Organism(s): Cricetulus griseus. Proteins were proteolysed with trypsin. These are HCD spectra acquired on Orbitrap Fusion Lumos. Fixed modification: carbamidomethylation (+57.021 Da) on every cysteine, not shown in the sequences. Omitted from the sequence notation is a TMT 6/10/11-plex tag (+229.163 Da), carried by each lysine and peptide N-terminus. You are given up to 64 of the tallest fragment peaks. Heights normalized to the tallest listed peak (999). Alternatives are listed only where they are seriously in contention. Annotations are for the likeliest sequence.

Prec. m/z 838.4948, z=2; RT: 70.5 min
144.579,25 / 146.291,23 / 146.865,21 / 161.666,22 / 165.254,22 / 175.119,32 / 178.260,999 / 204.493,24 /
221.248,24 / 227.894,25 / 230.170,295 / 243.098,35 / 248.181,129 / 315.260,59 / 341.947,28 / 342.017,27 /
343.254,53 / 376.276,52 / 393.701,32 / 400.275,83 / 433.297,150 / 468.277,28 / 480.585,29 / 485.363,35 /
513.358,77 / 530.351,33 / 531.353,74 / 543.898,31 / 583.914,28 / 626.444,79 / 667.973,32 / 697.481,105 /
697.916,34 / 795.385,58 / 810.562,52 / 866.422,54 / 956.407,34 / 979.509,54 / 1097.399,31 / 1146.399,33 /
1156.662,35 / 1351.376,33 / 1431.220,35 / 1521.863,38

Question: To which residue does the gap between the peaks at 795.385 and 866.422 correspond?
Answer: The distance between the peaks is 71.037, which fits the residue mass of alanine (A), 71.037.

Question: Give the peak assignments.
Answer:
  376.28 y1
  433.30 y2
  795.39 y5
  866.42 y6
  979.51 y7
  343.25 b1
  400.28 b2
  513.36 b3
  626.44 b4
  697.48 b5
  810.56 b6
  315.26 a1
  485.36 a3
  230.17 tag ion

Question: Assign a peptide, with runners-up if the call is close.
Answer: LGLLALACSDGK, 0.99

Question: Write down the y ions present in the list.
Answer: y1, y2, y5, y6 and y7.

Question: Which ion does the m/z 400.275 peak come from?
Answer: The ion b2 accounts for m/z 400.275: the first 2 residues (LG), charge 1+.